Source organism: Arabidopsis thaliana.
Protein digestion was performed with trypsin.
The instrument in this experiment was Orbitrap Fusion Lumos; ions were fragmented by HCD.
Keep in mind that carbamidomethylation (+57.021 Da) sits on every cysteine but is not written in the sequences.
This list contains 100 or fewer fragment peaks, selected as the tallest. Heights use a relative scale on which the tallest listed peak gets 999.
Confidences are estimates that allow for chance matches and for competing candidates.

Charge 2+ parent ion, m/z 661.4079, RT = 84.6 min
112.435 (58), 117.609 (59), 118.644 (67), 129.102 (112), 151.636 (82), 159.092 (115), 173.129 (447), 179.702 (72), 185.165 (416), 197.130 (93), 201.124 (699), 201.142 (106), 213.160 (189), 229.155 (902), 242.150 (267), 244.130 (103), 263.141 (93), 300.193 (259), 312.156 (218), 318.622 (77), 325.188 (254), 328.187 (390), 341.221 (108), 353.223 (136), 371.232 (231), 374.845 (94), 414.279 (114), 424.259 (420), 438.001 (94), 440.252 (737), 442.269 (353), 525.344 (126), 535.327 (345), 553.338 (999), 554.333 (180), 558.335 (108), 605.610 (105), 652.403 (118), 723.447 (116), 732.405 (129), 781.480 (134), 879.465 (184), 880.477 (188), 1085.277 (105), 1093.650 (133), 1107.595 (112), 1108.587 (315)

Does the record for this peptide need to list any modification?
No, nothing to report.

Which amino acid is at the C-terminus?
Leucine or isoleucine (L/I).

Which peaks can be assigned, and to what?
173.13 = a2, 201.12 = b2, 229.16 = y2, 242.15 = int. VAA, 300.19 = b3, 312.16 = int. PVD, 341.22 = int. VVAA, 353.22 = b4-H2O, 371.23 = b4, 424.26 = b5-H2O, 440.25 = int. PVDK, 442.27 = b5, 553.34 = int. PVDKL, 652.40 = precursor-H2O++, 781.48 = y7, 1093.65 = b11

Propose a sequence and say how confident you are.
TVVAAVPVDKLPL
Match confidence: 99%

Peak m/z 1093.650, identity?
Ion b11 is the peak at m/z 1093.650: the first 11 residues (TVVAAVPVDKL), charge 1+.

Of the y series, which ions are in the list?
y2 and y7.

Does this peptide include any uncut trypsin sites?
1, C-terminal to K10.

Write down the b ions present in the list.
b2, b3, b4, b5 and b11.